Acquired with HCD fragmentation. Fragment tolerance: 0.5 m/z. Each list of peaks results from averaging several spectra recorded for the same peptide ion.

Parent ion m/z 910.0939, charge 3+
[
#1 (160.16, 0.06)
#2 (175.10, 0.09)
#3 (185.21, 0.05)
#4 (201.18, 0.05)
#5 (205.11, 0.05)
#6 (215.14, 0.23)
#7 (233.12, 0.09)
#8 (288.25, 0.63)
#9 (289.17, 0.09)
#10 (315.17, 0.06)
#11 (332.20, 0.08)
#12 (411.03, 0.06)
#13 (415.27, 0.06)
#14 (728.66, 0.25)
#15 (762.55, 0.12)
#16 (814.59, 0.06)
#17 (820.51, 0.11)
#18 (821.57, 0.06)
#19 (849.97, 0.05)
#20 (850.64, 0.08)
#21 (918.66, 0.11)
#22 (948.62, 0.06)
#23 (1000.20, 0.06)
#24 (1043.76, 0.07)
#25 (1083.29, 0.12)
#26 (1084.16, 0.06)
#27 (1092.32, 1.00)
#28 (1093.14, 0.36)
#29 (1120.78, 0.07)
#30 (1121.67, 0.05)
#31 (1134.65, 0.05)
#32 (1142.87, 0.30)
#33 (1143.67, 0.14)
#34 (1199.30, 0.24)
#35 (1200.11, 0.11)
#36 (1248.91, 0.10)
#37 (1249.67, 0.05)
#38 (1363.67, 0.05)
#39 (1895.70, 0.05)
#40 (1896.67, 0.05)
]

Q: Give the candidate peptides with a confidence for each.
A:
1. MTVLTPSYHAESYSPEDNRFDLR: high

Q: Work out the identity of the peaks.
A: y18²⁺ 1092.32, y2 288.25, y19²⁺ 1142.87, y18³⁺ 728.66, y20²⁺ 1199.30, b2-H2O 215.14, y18-H2O²⁺ 1083.29, y15²⁺ 918.66, y6 820.51, y21²⁺ 1248.91, y1 175.10, b2 233.12, b3 332.20, y17²⁺ 1043.76, y16²⁺ 1000.20, y6 M+1 821.57, y6²⁺ 411.03, b3-NH3 315.17, y14²⁺ 849.97, a2 205.11

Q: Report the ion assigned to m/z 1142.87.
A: m/z 1142.87 is assigned as y19²⁺, that is, the last 19 residues (TPSYHAESYSPEDNRFDLR), charge 2+.

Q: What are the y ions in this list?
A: y1, y2, y6, y14, y15, y16, y17, y18, y19, y20 and y21.

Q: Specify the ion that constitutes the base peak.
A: m/z 1092.32 = y18²⁺; the last 18 residues (PSYHAESYSPEDNRFDLR), charge 2+.

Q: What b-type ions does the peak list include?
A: b2 and b3.